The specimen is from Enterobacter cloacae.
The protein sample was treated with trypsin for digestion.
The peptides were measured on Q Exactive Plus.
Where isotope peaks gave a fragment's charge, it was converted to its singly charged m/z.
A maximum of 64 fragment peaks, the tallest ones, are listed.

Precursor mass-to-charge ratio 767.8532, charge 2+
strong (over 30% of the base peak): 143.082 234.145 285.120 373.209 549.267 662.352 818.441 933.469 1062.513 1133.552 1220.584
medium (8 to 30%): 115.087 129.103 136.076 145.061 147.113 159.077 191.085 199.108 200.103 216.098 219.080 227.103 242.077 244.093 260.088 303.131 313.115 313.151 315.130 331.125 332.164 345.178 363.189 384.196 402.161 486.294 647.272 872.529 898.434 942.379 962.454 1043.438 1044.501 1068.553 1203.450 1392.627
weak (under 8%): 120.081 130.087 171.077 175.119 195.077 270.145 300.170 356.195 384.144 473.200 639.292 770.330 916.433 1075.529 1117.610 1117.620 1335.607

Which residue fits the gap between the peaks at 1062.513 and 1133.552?
The difference is 71.039, which corresponds to alanine (A), residue mass 71.037.

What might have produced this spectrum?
{"AAGDSAEN[Deamidated]GVLWESK": "99%"}

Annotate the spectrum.
115.087 a2, 129.103 y1-18, 130.087 y1-17, 143.082 b2, 147.113 y1, 159.077 int. SA, 200.103 b3, 234.145 y2, 242.077 int. GDS-18, 244.093 int. AGD, 260.088 int. GDS, 300.170 int. LW, 315.130 b4, 331.125 int. AGDS, 345.178 y3-18, 363.189 y3, 402.161 b5, 473.200 b6, 549.267 y4, 662.352 y5, 818.441 y7, 933.469 y8, 1044.501 y9-18, 1062.513 y9, 1133.552 y10, 1220.584 y11, 1335.607 y12, 1392.627 y13

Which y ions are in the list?
y1, y2, y3, y4, y5, y7, y8, y9, y10, y11, y12 and y13.

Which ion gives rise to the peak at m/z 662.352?
mz=662.352; ion=y5; description=the last 5 residues (LWESK), charge 1+

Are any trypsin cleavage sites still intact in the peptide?
Zero.